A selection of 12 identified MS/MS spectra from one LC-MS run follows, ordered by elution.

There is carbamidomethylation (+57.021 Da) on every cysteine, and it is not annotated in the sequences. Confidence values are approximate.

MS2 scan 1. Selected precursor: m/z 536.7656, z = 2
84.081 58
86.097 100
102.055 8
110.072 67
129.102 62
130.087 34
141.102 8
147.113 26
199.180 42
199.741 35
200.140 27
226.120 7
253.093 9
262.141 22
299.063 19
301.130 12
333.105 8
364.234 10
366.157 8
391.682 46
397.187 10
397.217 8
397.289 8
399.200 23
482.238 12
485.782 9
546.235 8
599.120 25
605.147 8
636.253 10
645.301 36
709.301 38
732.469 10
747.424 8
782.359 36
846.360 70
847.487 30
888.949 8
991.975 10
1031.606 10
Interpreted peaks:
- 147.11: y1+
- 262.14: y2+
- 399.20: y3+
- 546.24: y4+
- 709.30: y5+
- 846.36: y6+
- 364.23: b3+
- 129.10: y1-H2O+
- 130.09: y1-NH3+
- 482.24: y4-CH4SO+
- 645.30: y5-CH4SO+
- 782.36: y6-CH4SO+
- 199.18: a2+
- 253.09: internal HD
- 301.13: internal HY
- 84.08: imm K-NH3
- 86.10: imm L/I
- 110.07: imm H
Best candidate: IIHYM(ox)HDK
Estimated confidence: 0.99
PTMs: oxidation on M5
Calculated mass: 1071.5172 Da
Error: -0.5 ppm
Share of listed intensity explained: 67%
Bond coverage: 6 of 7
Precursor neutral mass: 1071.517 Da

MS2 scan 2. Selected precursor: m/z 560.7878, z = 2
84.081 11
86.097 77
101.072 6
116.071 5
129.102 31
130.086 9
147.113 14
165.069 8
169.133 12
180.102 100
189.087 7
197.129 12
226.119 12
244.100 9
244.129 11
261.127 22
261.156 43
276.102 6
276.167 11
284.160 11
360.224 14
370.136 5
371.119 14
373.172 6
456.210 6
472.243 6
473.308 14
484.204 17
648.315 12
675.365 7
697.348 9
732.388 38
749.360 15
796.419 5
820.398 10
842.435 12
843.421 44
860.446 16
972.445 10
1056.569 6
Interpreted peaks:
- 147.11: y1+
- 261.16: y2+
- 360.22: y3+
- 473.31: y4+
- 675.37: y6+
- 732.39: y7+
- 860.45: y8+
- 261.13: b2+
- 129.10: y1-H2O+
- 130.09: y1-NH3+
- 244.13: y2-NH3+
- 842.44: y8-H2O+
- 843.42: y8-NH3+
- 197.13: b2-CH4SO+
- 697.35: b7-CH4SO+
- 796.42: b8-CH4SO+
- 276.10: internal M(ox)Q
- 373.17: internal GSDL
- 84.08: imm K-NH3
- 86.10: imm L/I
- 101.07: imm Q
Best candidate: LM(ox)QGSDLVNK
Estimated confidence: 0.99
PTMs: oxidation on M2
Calculated mass: 1119.5594 Da
Error: +1.5 ppm
Share of listed intensity explained: 60%
Bond coverage: 7 of 9
Precursor neutral mass: 1119.561 Da

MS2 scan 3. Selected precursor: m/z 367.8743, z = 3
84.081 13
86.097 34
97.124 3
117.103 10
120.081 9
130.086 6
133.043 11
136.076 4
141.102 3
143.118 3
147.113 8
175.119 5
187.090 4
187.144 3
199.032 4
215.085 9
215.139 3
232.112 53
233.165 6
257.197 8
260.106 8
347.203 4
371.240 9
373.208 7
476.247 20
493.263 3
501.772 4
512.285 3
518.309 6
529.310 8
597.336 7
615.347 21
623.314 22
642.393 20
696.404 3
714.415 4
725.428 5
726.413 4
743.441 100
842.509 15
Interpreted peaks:
- 147.11: y1+
- 373.21: y3+
- 529.31: y4+
- 642.39: y5+
- 743.44: y6+
- 842.51: y7+
- 501.77: y8++
- 260.11: b2+
- 130.09: y1-NH3+
- 512.29: y4-NH3+
- 725.43: y6-H2O+
- 726.41: y6-NH3+
- 493.26: y8-NH3++
- 232.11: a2+
- 187.14: internal TI-CO
- 215.14: internal TI
- 371.24: internal TIR
- 84.08: imm K-NH3
- 86.10: imm L/I
- 133.04: imm C(cam)
Best candidate: VCVTIRPEK
Estimated confidence: 0.99
PTMs: only the fixed ones
Calculated mass: 1100.6012 Da
Error: -0.1 ppm
Share of listed intensity explained: 67%
Bond coverage: 7 of 8
Protein match: Spermidine/putrescine import ATP-binding protein PotA (potA, A0AAF1DBD2)
Position in protein: 284-292
Precursor neutral mass: 1100.601 Da

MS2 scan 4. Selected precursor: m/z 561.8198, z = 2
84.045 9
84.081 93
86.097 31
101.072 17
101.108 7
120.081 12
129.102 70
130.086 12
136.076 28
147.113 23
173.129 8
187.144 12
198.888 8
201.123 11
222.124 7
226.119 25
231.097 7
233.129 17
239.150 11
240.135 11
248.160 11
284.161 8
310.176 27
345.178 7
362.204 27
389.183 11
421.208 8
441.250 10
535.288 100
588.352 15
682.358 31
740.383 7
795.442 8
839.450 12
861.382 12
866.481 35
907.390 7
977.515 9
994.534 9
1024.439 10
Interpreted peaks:
- 147.11: y1+
- 310.18: y2+
- 535.29: y4+
- 682.36: y5+
- 795.44: y6+
- 866.48: y7+
- 994.53: y8+
- 588.35: b5+
- 129.10: y1-H2O+
- 130.09: y1-NH3+
- 421.21: y3-NH3+
- 977.52: y8-NH3+
- 239.15: b2-H2O+
- 240.14: b2-NH3+
- 101.11: a1+
- 226.12: internal PQ
- 389.18: internal PQY
- 84.05: imm Q-NH3
- 84.08: imm K-NH3
- 86.10: imm L/I
- 101.07: imm Q
- 120.08: imm F
- 136.08: imm Y
Best candidate: KQAIFPQYK
Estimated confidence: 0.99
PTMs: none
Calculated mass: 1121.6233 Da
Error: +1.5 ppm
Share of listed intensity explained: 77%
Bond coverage: 7 of 8
Protein match: Aldehyde-alcohol dehydrogenase (adhE, A0A0B7H3C5)
Position in protein: 756-764
Precursor neutral mass: 1121.625 Da

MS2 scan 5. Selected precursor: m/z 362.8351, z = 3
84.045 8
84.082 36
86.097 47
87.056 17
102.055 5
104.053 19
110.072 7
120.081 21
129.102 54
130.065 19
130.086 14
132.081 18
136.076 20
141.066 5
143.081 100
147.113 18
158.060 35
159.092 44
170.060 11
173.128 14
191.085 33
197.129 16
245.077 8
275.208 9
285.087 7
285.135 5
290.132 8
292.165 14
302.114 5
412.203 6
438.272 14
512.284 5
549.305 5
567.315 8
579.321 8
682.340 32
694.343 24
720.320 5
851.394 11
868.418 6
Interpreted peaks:
- 147.11: y1+
- 275.21: y2+
- 438.27: y3+
- 567.32: y4+
- 682.34: y5+
- 868.42: y6+
- 129.10: y1-H2O+
- 130.09: y1-NH3+
- 549.31: y4-H2O+
- 851.39: y6-NH3+
- 191.09: a2+
- 84.05: imm E-H2O
- 84.08: imm K-NH3
- 102.06: imm E
- 104.05: imm M
- 136.08: imm Y
- 159.09: imm W
Best candidate: SMWDEYKK
Estimated confidence: 0.99
PTMs: none
Calculated mass: 1085.4852 Da
Error: -1.6 ppm
Share of listed intensity explained: 45%
Bond coverage: 6 of 7
Protein match: ABC transporter ATP-binding protein (FUT82_14270, A0A0B7GV16)
Position in protein: 577-584
Precursor neutral mass: 1085.483 Da

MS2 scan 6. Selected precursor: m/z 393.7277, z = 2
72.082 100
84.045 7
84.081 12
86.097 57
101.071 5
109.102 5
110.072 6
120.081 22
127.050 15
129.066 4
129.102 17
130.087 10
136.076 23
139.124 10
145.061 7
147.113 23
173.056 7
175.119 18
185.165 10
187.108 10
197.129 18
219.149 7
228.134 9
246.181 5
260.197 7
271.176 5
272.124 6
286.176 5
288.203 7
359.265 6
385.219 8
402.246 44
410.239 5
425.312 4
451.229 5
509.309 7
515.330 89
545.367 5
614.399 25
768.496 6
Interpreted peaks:
- 175.12: y1+
- 288.20: y2+
- 402.25: y3+
- 515.33: y4+
- 614.40: y5+
- 173.06: b2+
- 272.12: b3+
- 271.18: y2-NH3+
- 145.06: a2+
- 228.13: internal LN
- 72.08: imm V
- 86.10: imm L/I
Best candidate: GDVLNIR
Estimated confidence: 0.99
PTMs: none
Calculated mass: 785.4396 Da
Error: +1.6 ppm
Share of listed intensity explained: 58%
Bond coverage: 5 of 6
Protein match: Uncharacterized protein (FUT82_04485, A0A0B7GW31)
Position in protein: 497-503
Precursor neutral mass: 785.441 Da

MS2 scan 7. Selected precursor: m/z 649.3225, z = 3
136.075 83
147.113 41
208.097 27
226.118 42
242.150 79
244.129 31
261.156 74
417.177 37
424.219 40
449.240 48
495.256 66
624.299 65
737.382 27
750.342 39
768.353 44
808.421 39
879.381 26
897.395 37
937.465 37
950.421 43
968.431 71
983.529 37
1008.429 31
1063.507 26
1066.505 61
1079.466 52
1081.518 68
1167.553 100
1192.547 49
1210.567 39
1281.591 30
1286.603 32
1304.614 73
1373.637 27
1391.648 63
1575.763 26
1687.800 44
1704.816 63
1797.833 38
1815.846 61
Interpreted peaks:
- 147.11: y1+
- 261.16: y2+
- 424.22: y3+
- 495.26: y4+
- 624.30: y5+
- 737.38: y6+
- 808.42: y7+
- 937.47: y8+
- 1066.51: y9+
- 1167.55: y10+
- 1304.61: y11+
- 1391.65: y12+
- 1575.76: y14+
- 1704.82: y15+
- 242.15: b2+
- 244.13: y2-NH3+
- 1286.60: y11-H2O+
- 1373.64: y12-H2O+
- 1815.85: y16-NH3+
- 1192.55: b11-NH3+
- 136.08: imm Y
Best candidate: LQEALSHTEEAIEAYNK
Estimated confidence: 0.99
PTMs: none
Calculated mass: 1944.9429 Da
Error: +1.4 ppm
Share of listed intensity explained: 59%
Bond coverage: 14 of 16
Protein match: Tetratricopeptide repeat protein (FUT82_07230, A0A0B7GUI4)
Position in protein: 182-198
Precursor neutral mass: 1944.946 Da

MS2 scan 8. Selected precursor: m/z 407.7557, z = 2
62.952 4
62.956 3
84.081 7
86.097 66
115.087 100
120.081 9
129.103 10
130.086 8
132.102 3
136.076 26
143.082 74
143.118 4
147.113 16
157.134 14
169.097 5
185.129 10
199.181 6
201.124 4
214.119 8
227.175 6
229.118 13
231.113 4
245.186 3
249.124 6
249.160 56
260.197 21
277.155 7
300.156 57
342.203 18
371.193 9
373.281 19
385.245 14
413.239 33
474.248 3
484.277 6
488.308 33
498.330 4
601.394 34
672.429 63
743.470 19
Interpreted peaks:
- 147.11: y1+
- 260.20: y2+
- 373.28: y3+
- 488.31: y4+
- 601.39: y5+
- 672.43: y6+
- 743.47: y7+
- 143.08: b2+
- 214.12: b3+
- 129.10: y1-H2O+
- 130.09: y1-NH3+
- 115.09: a2+
- 157.13: internal AL-CO
- 185.13: internal AL
- 199.18: internal LL-CO
- 201.12: internal LD-CO
- 227.18: internal LL
- 229.12: internal LD
- 300.16: internal ALD
- 342.20: internal LDL
- 371.19: internal AALD
- 413.24: internal ALDL
- 84.08: imm K-NH3
- 86.10: imm L/I
Best candidate: AAALDLLK
Estimated confidence: 0.99
PTMs: none
Calculated mass: 813.4960 Da
Error: +1.0 ppm
Share of listed intensity explained: 81%
Bond coverage: 7 of 7
Protein match: V-type ATP synthase alpha chain (atpA, A0A0B7GUZ0)
Position in protein: 463-470
Precursor neutral mass: 813.497 Da

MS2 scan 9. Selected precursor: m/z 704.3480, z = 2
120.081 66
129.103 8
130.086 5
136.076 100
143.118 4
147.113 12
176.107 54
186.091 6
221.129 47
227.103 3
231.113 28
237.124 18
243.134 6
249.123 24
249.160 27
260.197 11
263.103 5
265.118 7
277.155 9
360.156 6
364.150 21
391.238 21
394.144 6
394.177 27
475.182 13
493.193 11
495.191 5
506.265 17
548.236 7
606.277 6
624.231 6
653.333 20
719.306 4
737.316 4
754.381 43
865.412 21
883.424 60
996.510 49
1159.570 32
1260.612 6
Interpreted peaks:
- 147.11: y1+
- 260.20: y2+
- 391.24: y3+
- 506.27: y4+
- 653.33: y5+
- 754.38: y6+
- 883.42: y7+
- 996.51: y8+
- 1159.57: y9+
- 1260.61: y10+
- 249.12: b2+
- 129.10: y1-H2O+
- 130.09: y1-NH3+
- 865.41: y7-H2O+
- 231.11: b2-H2O+
- 394.18: b3-H2O+
- 221.13: a2+
- 237.12: internal TY-CO
- 243.13: internal LE
- 249.16: internal YL-CO
- 263.10: internal FD
- 265.12: internal TY
- 277.16: internal YL
- 360.16: internal DML
- 364.15: internal TFD
- 394.14: internal FDM
- 493.19: internal ETFD
- 495.19: internal TFDM
- 120.08: imm F
- 136.08: imm Y
Best candidate: FTYLETFDMLK
Estimated confidence: 0.99
PTMs: none
Calculated mass: 1406.6792 Da
Error: +1.6 ppm
Share of listed intensity explained: 87%
Bond coverage: 10 of 10
Precursor neutral mass: 1406.681 Da

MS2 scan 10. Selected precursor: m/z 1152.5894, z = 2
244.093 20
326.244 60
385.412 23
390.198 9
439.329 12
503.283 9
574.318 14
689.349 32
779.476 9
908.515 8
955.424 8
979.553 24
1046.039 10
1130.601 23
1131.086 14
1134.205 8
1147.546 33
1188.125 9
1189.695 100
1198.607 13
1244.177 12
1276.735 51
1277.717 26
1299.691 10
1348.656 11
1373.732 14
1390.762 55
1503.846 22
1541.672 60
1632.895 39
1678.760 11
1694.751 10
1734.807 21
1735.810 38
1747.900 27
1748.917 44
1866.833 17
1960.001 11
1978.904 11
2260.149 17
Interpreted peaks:
- 390.20: y3+
- 503.28: y4+
- 574.32: y5+
- 689.35: y6+
- 1147.55: y10+
- 1734.81: y17+
- 1978.90: y19+
- 326.24: b3+
- 439.33: b4+
- 244.09: internal GAD
- 1735.81: y17+ isotope
Best candidate: VIILMGSGADTVEETVDALNEK
Estimated confidence: 0.90
PTMs: none
Calculated mass: 2303.1566 Da
Error: +3.3 ppm
Share of listed intensity explained: 27%
Bond coverage: 8 of 21
Precursor neutral mass: 2303.164 Da

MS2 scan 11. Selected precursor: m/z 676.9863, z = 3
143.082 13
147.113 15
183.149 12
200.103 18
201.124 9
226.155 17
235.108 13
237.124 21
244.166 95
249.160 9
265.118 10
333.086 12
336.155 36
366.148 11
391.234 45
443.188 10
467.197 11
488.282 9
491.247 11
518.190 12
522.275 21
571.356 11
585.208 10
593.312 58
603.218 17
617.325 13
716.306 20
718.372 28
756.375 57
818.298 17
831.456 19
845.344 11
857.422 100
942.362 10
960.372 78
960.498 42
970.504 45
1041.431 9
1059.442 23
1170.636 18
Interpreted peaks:
- 147.11: y1+
- 244.17: y2+
- 391.23: y3+
- 522.28: y4+
- 593.31: y5+
- 756.38: y6+
- 857.42: y7+
- 970.50: y8+
- 143.08: b2+
- 200.10: b3+
- 443.19: b6+
- 603.22: b7+
- 716.31: b8+
- 845.34: b9+
- 960.37: b10+
- 1059.44: b11+
- 226.16: y2-H2O+
- 585.21: b7-H2O+
- 942.36: b10-H2O+
- 1041.43: b11-H2O+
- 235.11: internal YA
- 237.12: internal TY-CO
- 265.12: internal TY
- 333.09: internal GDC
- 336.16: internal TYA
- 366.15: internal YAM
- 467.20: internal TYAM
- 518.19: internal DCIE
Best candidate: AAGAGDCIEDVLTYAMFPK
Estimated confidence: 0.99
PTMs: only the fixed ones
Calculated mass: 2027.9332 Da
Error: +1.9 ppm
Share of listed intensity explained: 80%
Bond coverage: 15 of 18
Protein match: Oxaloacetate decarboxylase alpha chain (oadA, A0A0B7GW12)
Position in protein: 418-436
Precursor neutral mass: 2027.937 Da

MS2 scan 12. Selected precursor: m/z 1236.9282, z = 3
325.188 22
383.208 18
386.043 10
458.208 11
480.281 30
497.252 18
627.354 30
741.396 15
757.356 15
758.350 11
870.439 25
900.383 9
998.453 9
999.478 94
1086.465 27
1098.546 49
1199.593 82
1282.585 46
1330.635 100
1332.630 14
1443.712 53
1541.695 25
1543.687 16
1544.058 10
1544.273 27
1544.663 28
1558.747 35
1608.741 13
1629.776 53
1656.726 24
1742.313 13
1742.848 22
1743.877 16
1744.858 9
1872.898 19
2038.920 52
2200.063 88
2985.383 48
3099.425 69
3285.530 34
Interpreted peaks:
- 480.28: y4+
- 627.35: y5+
- 741.40: y6+
- 870.44: y7+
- 999.48: y8+
- 1098.55: y9+
- 1199.59: y10+
- 1330.64: y11+
- 1443.71: y12+
- 1558.75: y13+
- 1629.78: y14+
- 1742.85: y15+
- 2200.06: y19+
- 2985.38: y26+
- 3099.43: y27+
- 3285.53: y28+
- 325.19: b4+
- 1541.70: b28++
- 383.21: internal PVW
- 458.21: internal PTQM
- 497.25: internal PVWN
Best candidate: AGVPVWNGLTDDFHPTQMLADIMTVEENFGYLK
Estimated confidence: 0.99
PTMs: none
Calculated mass: 3707.7640 Da
Error: -0.3 ppm
Share of listed intensity explained: 71%
Bond coverage: 17 of 32
Protein match: Ornithine carbamoyltransferase (argI, A0A0B7GUI7)
Position in protein: 122-154
Precursor neutral mass: 3707.763 Da

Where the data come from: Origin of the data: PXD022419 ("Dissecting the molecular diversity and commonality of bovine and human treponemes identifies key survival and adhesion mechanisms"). Recorded for this sample: organism: Treponema phagedenis; material: cell pellet. Digestion of the proteins employed trypsin. The mass spectrometer used for acquisition was Q Exactive.